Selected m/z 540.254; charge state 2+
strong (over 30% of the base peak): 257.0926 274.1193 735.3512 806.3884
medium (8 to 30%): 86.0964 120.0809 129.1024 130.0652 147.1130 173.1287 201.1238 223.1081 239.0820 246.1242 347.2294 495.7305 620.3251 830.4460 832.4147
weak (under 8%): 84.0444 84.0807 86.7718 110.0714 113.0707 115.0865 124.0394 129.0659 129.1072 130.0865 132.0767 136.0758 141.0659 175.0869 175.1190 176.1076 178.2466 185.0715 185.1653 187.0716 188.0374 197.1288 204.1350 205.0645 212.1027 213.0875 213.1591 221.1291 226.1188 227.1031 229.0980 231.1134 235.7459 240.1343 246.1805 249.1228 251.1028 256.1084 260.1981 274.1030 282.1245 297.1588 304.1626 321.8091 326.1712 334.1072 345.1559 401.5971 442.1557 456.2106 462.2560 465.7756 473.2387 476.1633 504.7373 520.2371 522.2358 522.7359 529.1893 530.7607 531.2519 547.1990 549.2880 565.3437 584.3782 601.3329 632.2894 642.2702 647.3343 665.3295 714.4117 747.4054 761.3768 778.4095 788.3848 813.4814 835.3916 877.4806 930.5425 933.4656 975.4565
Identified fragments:
m/z 147.1130: y1 +K
m/z 260.1981: y2 +I
m/z 347.2294: y3 +S
m/z 462.2560: y4 +D
m/z 549.2880: y5 +S
m/z 620.3251: y6 +A
m/z 735.3512: y7 +D
m/z 806.3884: y8 +A
m/z 504.7373: y9++ +W[Oxidation]
m/z 274.1193: b2 +AW[Oxidation]
m/z 345.1559: b3 +A
m/z 129.1024: y1-H2O
m/z 130.0865: y1-NH3
m/z 788.3848: y8-H2O
m/z 495.7305: y9-H2O++
m/z 256.1084: b2-H2O
m/z 246.1242: a2
m/z 531.2519: prec-H2O++
m/z 173.1287: internal SI-CO
m/z 187.0716: internal AD
m/z 201.1238: internal SI
m/z 274.1030: internal DAS
m/z 84.0807: imm(K-NH3)
m/z 86.0964: imm(L/I)
Best hit: AW[Oxidation]ADASDSIK
Posterior probability: 90%
Chemical formula: C46H70N12O18
Calculated mass: 1078.4931 Da
Cleavages seen: 9 of 9
Observed mass: 1078.493 Da
Residues the ladder does not order: none

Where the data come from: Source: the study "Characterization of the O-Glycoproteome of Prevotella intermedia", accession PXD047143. Material from Prevotella intermedia ATCC 25611 = DSM 20706 was analysed. Conditions of this sample: strain: ATCC 25611. Protease for the digest: trypsin. Instrument: Orbitrap Fusion Lumos.